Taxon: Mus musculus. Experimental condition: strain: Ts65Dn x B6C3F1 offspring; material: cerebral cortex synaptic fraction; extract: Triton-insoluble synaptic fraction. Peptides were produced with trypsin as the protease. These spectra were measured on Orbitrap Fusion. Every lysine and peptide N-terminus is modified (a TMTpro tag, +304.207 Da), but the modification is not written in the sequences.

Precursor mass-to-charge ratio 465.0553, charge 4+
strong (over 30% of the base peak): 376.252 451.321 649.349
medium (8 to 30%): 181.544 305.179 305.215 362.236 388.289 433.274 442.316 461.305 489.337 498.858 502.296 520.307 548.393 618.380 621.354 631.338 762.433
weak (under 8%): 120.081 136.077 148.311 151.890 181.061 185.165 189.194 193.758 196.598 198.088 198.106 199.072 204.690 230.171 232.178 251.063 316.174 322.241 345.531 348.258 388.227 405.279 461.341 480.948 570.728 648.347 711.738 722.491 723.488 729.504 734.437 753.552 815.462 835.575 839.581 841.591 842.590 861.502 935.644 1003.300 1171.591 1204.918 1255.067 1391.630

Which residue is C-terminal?
Residue: lysine (K).

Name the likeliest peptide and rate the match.
GASEIVLKK (confidence 99%)

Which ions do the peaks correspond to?
451.321  y(1)
442.316  y(2)^2+
498.858  y(3)^2+
548.393  y(4)^2+
362.236  b(1)
433.274  b(2)
520.307  b(3)
649.349  b(4)
762.433  b(5)
861.502  b(6)
502.296  b(3)-18
631.338  b(4)-18
405.279  a(2)
621.354  a(4)
734.437  a(5)
305.215  cleaved tag

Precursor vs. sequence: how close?
With a calculated m/z of 465.0552, the error comes to +0.2 ppm.

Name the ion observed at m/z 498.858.
m/z 498.858 is y(3)^2+: the last 3 residues (LKK), charge 2+.